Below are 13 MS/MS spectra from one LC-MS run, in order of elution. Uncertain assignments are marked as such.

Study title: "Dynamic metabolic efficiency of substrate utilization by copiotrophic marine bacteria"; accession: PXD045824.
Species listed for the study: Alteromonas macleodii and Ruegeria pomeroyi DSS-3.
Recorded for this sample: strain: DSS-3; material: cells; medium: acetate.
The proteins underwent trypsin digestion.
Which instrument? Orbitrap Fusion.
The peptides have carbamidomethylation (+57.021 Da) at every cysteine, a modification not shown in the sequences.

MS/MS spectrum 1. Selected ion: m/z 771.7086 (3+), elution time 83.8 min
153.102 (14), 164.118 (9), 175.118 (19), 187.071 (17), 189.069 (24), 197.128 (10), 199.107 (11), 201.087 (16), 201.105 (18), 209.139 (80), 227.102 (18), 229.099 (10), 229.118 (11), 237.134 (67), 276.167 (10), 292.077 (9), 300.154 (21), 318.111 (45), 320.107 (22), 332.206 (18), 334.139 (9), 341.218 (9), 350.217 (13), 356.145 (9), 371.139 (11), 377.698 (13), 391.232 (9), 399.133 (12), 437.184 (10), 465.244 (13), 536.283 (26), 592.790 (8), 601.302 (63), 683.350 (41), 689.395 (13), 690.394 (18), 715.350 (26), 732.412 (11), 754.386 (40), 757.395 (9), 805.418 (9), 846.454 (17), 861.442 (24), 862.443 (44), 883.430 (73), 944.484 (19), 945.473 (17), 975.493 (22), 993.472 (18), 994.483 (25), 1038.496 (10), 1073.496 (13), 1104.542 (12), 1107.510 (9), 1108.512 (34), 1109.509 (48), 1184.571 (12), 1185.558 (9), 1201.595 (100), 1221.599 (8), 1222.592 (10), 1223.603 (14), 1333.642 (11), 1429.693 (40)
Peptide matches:
1) HVIDAFAEPMPEENGQRPFK with an M+1 precursor, confident, 99%
Intensity explained: 61%
Explained peaks:
int. DA	187.07
int. EP-CO	199.11
int. AE	201.09
int. PM-CO	201.11
a2	209.14
int. EP	227.10
int. PM	229.10
int. ID	229.12
b2	237.13
int. IDA	300.15
b3-H2O	332.21
int. DAF	334.14
b3	350.22
int. PEE	356.15
b7^2	377.70
y3	391.23
b4	465.24
b5	536.28
y10-NH3^2	592.79
y10^2	601.30
b6	683.35
y12^2	715.35
y6	732.41
b7	754.39
y7	846.45
b8	883.43
y8	975.49
y18^2	1038.50
y9	1104.54
y10-NH3	1184.57
y10	1201.60
y12	1429.69

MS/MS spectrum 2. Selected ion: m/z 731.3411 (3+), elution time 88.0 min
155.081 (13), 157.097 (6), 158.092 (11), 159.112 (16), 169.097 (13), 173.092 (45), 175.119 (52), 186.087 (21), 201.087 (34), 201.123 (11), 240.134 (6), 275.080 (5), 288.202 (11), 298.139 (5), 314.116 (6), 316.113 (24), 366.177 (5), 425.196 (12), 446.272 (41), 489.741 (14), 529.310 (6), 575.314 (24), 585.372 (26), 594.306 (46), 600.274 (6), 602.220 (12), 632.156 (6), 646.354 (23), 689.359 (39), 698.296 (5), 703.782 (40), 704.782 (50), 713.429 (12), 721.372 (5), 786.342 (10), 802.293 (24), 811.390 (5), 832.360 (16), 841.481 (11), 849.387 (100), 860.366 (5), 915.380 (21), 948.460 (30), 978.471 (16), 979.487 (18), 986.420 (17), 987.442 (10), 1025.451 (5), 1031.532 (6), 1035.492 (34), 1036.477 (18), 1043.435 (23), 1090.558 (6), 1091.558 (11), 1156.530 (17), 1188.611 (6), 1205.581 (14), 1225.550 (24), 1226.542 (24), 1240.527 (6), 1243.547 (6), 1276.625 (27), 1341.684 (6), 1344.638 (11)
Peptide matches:
1) AEDAYDHIAGLSVCNEGTIR with an M+1 precursor, confident, 99%
Intensity explained: 62%
Explained peaks:
y1-NH3	158.09
a2	173.09
y1	175.12
b2	201.09
int. LS	201.12
int. CN	275.08
y2	288.20
b3	316.11
int. DHI	366.18
y7^2	425.20
y4	446.27
y5	575.31
y11-H2O^2	594.31
y6	689.36
b7	802.29
y7-NH3	832.36
y7	849.39
b8	915.38
y8	948.46
b9	986.42
y18-NH3^2	987.44
b10-H2O	1025.45
y9	1035.49
b10	1043.44
b11	1156.53
y11	1205.58
b12-H2O	1225.55
b12	1243.55
y12	1276.63

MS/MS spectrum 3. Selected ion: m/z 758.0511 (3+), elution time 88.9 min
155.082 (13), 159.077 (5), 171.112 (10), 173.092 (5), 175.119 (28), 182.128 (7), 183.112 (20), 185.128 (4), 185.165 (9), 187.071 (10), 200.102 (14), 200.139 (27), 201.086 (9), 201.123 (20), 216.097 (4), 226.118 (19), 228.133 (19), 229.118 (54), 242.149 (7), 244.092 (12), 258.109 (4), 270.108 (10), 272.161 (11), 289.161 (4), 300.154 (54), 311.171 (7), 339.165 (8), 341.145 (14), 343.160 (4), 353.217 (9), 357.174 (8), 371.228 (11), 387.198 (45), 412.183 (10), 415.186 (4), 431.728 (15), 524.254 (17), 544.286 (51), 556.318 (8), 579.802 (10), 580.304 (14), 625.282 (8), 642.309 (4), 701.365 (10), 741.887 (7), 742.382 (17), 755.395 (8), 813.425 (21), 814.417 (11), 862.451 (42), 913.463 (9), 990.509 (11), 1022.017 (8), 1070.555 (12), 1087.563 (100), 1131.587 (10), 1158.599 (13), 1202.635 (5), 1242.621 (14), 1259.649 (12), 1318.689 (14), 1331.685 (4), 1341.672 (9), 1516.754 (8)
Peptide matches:
1) LDAVENIADATAPGAPQLHPDR with an M+1 precursor, confident, 99%
Intensity explained: 73%
Explained peaks:
int. PG	155.08
int. DA-CO	159.08
int. AV	171.11
int. AT	173.09
y1	175.12
int. IA	185.13
int. DA	187.07
int. NI-CO	200.14
a2	201.12
int. EN-CO	216.10
int. PQ	226.12
int. NI	228.13
b2	229.12
int. QL	242.15
int. EN	244.09
int. ADA	258.11
a3	272.16
b3	300.15
int. ENI-H2O	339.17
int. VEN	343.16
int. ENI	357.17
y3	387.20
y7^2	431.73
y4	524.25
y10^2	544.29
y11^2	579.80
y11^2 isotope	580.30
b6-NH3	625.28
b6	642.31
b7	755.40
y7	862.45
y9	990.51
y20^2	1022.02
y10	1087.56
y11	1158.60
y12-NH3	1242.62
y12	1259.65
y15	1516.75

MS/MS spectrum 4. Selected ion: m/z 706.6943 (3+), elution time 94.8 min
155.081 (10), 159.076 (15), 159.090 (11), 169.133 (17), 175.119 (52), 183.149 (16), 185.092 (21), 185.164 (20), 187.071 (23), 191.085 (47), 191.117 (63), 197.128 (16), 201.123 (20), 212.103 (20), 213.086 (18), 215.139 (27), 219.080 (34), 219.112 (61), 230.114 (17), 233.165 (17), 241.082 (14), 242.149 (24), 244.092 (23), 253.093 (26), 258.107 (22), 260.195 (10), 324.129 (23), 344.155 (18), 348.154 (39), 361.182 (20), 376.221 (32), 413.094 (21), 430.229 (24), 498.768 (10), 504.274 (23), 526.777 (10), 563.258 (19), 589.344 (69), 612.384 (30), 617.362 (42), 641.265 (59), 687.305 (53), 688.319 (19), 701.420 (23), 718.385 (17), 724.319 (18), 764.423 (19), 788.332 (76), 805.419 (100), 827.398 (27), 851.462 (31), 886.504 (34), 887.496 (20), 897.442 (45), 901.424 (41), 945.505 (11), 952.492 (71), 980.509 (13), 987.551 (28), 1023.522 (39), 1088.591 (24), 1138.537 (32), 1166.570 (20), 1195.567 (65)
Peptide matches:
1) HDAPGYFLQTTGQAQEIIK with an M+1 precursor, confident, 99%
Intensity explained: 18%
Explained peaks:
b2	253.09
y2	260.20
b3	324.13
b6	641.27
y6	701.42
b7	788.33
y8	886.50
b8	901.42
y9	987.55
y10	1088.59

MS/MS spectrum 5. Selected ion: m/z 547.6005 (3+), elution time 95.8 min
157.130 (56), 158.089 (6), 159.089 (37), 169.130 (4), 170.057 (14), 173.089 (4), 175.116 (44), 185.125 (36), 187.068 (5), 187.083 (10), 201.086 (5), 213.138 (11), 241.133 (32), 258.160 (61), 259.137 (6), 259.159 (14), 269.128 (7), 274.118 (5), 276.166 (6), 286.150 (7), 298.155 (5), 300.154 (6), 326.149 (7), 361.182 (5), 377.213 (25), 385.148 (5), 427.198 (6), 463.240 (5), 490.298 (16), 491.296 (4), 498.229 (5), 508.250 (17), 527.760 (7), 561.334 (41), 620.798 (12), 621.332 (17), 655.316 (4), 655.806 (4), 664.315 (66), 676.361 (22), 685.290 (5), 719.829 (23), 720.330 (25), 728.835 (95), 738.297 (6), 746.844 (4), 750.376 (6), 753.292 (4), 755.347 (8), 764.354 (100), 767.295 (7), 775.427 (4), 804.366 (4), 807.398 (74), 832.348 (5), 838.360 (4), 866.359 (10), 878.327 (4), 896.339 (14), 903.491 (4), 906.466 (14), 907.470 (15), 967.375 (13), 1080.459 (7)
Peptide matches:
1) LAESWEQVDALTTR + a sodium ion in place of a proton (+21.982 Da) (site open), probable, 90%
Explained peaks:
y1	175.12
b2	185.13
int. AE	201.09
y2-NH3	259.14
int. SW	274.12
y2	276.17
int. DAL	300.15
y3	377.21
y4	490.30
y9^2	527.76
y5	561.33
y10^2	620.80
y11-NH3^2	655.81
y11^2	664.32
y6	676.36
y12-H2O^2	719.83
y12-H2O^2 isotope	720.33
y12^2	728.84
y13-H2O^2	755.35
y13^2	764.35
y7	775.43
b7	866.36
y8	903.49
b9	1080.46

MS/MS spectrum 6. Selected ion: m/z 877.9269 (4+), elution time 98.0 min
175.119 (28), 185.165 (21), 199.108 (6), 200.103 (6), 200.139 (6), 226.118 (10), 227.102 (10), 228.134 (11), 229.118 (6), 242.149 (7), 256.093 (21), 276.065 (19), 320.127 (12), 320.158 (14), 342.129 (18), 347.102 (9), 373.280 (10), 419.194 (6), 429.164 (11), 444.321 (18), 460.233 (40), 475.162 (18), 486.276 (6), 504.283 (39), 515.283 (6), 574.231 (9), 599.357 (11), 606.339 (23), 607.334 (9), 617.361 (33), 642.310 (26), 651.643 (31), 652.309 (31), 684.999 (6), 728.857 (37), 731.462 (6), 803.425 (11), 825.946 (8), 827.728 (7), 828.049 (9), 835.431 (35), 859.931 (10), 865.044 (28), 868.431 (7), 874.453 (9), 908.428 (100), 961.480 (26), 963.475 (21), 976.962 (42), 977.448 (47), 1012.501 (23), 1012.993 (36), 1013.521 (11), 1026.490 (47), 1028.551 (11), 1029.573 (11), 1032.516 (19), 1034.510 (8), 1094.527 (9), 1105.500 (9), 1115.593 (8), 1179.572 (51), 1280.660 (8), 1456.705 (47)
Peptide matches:
1) RDFEVIEGGPDRDITDHVPEDSPQAQALAAMK with an M+1 precursor, possible, 60%
2) none of these, possible, 40%
Explained peaks:
int. PED	342.13
int. PEDS	429.16
b17^3	651.64
y14^2	728.86
b16^2	908.43
b17^2	976.96
b18^2	1026.49
y10	1028.55
y11	1115.59
y14	1456.71

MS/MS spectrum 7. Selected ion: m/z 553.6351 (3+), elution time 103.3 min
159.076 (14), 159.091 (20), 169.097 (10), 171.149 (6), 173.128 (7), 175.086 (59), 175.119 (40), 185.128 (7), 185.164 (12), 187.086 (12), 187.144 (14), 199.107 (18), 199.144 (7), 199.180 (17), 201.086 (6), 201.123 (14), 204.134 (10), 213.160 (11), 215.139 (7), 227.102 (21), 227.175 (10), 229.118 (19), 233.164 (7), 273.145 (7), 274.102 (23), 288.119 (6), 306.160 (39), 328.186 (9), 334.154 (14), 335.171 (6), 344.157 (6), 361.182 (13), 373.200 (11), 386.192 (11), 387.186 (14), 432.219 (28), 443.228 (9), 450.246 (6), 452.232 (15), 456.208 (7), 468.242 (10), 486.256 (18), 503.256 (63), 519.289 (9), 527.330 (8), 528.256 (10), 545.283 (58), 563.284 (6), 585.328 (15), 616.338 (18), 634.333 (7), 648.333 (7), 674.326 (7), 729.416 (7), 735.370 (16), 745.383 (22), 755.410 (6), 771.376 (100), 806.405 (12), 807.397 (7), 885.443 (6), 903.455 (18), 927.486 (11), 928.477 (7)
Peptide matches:
1) SADLVVVAPATADLMGK with an M+1 precursor, confident, 99%
Intensity explained: 22%
Explained peaks:
b2	159.08
y2	204.13
y5-H2O^2	273.15
b3	274.10
int. TAD	288.12
int. DLV	328.19
y3	335.17
b4	387.19
y9-H2O^2	443.23
y9^2	452.23
int. PATAD	456.21
b5-H2O	468.24
b5	486.26
y5	563.28
b6	585.33
y7	735.37
y8	806.41
y9-H2O	885.44
y9	903.46

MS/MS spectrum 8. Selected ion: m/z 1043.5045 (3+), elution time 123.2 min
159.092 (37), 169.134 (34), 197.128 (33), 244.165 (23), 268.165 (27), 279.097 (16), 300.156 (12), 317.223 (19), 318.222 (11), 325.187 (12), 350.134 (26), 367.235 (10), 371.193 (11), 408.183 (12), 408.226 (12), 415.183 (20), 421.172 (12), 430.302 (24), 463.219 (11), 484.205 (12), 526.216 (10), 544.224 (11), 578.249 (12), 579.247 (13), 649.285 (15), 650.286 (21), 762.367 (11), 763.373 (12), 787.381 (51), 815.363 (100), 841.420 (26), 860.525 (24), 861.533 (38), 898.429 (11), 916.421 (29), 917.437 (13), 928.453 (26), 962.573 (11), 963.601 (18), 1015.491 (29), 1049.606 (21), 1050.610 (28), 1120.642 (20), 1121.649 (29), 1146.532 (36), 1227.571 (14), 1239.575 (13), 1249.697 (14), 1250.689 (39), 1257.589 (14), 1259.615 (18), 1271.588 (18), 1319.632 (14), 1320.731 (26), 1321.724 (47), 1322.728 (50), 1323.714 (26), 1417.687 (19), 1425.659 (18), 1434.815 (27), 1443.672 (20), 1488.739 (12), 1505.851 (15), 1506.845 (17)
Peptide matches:
1) LIDSGFHAPTMSWPVAGTLMVEPTESEPK with an M+1 precursor, probable, 90%
Intensity explained: 29%
Explained peaks:
Imm-W	159.09
y2	244.17
int. PVA	268.17
int. PVAG	325.19
int. PTES	415.18
int. PTESE	544.22
y7	787.38
b8	841.42
y8	916.42
y9	1015.49
y10	1146.53
b12-H2O	1239.58
b12	1257.59
y11	1259.62
y13	1417.69
b13-H2O	1425.66
b13	1443.67

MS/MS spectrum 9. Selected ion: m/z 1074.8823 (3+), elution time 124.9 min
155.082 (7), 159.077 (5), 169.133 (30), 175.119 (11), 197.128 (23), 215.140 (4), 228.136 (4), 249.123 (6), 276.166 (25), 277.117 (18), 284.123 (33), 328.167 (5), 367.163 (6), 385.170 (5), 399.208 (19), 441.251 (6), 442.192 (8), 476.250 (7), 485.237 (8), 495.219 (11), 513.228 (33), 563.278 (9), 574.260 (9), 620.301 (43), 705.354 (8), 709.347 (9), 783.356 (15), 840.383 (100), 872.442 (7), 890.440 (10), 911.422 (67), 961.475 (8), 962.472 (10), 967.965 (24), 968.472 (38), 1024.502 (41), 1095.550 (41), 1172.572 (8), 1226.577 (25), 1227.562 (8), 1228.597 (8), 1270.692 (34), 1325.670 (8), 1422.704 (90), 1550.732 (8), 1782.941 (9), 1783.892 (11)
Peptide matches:
1) ASGFTGAIGQALPVP(ox)GETGAPVMALAGYGSAETR with an M+2 precursor, possible, 60%
2) ASGFTGAIGQALP(ox)VPGETGAPVMALAGYGSAETR with an M+2 precursor, unlikely, 30%
The doubt is over which residue is modified.
Explained peaks (top candidate):
b2	159.08
int. PV-CO	169.13
y1	175.12
int. PV	197.13
int. FT	249.12
y2	276.17
int. PVM	328.17
int. APVM	399.21
y4	476.25
y5	563.28
b7-H2O	574.26
y6	620.30
b8	705.35
y7	783.36
y8	840.38
b10-H2O	872.44
b10	890.44
y9	911.42
b11	961.48
b11 isotope	962.47
y10	1024.50
y11	1095.55
y12	1226.58
b14	1270.69
y13	1325.67
y14	1422.70

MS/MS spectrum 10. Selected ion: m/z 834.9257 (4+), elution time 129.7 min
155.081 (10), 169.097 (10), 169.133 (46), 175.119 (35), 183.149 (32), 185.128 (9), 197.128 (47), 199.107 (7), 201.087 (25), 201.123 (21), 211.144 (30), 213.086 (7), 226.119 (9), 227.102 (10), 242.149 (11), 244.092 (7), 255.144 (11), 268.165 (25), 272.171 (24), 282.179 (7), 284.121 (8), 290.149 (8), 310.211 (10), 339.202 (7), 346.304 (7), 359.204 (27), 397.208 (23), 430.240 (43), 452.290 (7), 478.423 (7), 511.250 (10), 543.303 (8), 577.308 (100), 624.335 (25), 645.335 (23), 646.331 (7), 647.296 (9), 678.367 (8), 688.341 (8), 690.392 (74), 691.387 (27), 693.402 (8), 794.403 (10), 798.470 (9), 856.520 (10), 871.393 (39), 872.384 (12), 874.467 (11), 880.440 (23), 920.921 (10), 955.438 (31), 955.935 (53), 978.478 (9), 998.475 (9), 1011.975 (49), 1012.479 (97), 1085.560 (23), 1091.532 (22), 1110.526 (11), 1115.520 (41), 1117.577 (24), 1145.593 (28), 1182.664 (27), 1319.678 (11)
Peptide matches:
1) AGLAGQAHFFDPDHYNPALPVAENLLFASPR with an M+1 precursor, probable, 85%
2) none of these, unlikely, 15%
Intensity explained: 53%
Explained peaks:
y1	175.12
b3	242.15
y2-NH3	255.14
int. PVA	268.17
y2	272.17
int. PAL	282.18
int. LPV	310.21
y3	359.20
int. PVAE	397.21
y4	430.24
int. PVAEN	511.25
y5	577.31
int. PVAENL	624.34
b8-H2O	688.34
y6	690.39
b16^2	871.39
b18^2	955.44
b18^2 isotope	955.94
b19^2	1011.98
b19^2 isotope	1012.48
b11	1115.52

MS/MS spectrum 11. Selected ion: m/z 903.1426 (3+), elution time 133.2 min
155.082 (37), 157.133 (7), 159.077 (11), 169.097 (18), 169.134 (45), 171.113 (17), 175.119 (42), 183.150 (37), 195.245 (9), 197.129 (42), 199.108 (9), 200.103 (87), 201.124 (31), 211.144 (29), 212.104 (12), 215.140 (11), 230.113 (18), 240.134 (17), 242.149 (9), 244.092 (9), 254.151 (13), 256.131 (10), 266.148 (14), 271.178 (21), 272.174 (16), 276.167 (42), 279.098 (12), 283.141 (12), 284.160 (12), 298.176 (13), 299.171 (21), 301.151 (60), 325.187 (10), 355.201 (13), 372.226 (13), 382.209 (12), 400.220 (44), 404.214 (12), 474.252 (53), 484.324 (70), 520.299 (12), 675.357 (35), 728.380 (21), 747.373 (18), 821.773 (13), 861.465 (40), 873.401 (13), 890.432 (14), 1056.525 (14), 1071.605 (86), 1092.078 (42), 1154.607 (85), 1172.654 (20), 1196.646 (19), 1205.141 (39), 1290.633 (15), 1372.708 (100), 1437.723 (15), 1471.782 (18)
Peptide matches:
1) GAAVTPVLTGAAEEFVTPLSVSALAGEK, carrying a sodium ion in place of a proton (+21.982 Da) at an undetermined site, possible, 40%
2) none of these, possible, 60%
Explained peaks:
b3	200.10
int. TGA-H2O	212.10
int. TGA	230.11
int. AAV	242.15
a4	271.18
int. VTP	298.18
b4	299.17
int. TGAA	301.15
a5	372.23
b5-H2O	382.21
b5	400.22
y4	404.21
y9	861.47
y11	1071.61
y23^2	1154.61
y12	1172.65
y24^2	1205.14

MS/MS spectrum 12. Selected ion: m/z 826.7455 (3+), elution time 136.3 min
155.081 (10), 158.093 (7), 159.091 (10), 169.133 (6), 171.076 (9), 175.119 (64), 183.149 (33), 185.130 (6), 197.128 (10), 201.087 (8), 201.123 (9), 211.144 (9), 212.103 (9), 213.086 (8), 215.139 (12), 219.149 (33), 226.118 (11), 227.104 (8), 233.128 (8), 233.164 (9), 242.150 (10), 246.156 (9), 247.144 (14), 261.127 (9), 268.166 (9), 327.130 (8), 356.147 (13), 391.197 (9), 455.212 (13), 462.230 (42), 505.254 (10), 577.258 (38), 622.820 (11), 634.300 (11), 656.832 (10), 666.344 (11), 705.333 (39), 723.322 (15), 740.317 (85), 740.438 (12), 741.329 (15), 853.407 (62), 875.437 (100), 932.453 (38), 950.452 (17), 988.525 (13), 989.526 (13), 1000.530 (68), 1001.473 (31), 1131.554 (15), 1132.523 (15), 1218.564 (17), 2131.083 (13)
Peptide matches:
1) FVLGMPEEVSEAAELGLAEQMAR with an M+1 precursor, probable, 90%
Intensity explained: 34%
Explained peaks:
y1-NH3	158.09
y1	175.12
a2	219.15
int. GLA	242.15
y2	246.16
b2	247.14
int. PEE	356.15
int. PEEV	455.21
y4	505.25
y5	634.30
y6	705.33
y8	875.44
y9	988.53
y9 isotope	989.53
b11	1218.56

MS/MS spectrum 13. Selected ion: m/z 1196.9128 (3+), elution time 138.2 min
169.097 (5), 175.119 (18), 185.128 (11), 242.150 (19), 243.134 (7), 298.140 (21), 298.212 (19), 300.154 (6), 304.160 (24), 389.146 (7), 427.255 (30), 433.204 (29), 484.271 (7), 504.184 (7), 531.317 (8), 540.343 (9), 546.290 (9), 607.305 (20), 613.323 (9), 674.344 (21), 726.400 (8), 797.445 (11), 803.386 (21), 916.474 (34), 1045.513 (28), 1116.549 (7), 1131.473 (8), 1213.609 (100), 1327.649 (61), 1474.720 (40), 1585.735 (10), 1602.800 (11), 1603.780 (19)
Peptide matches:
1) ALIELGEAQSGVEDCLDALQFNPAELEQIEER with an M+2 precursor, probable, 95%
Intensity explained: 91%
Explained peaks:
int. PA	169.10
y1	175.12
b2	185.13
int. LQ	242.15
int. IE	243.13
int. PAE	298.14
b3	298.21
int. ELG	300.15
y2	304.16
int. DCL	389.15
b4	427.26
y3	433.20
b5	540.34
y4	546.29
y10^2	607.31
y5	674.34
b7	726.40
b8	797.45
y6	803.39
y7	916.47
y8	1045.51
y9	1116.55
y10	1213.61
y11	1327.65
y12	1474.72
y13-NH3	1585.74
y13	1602.80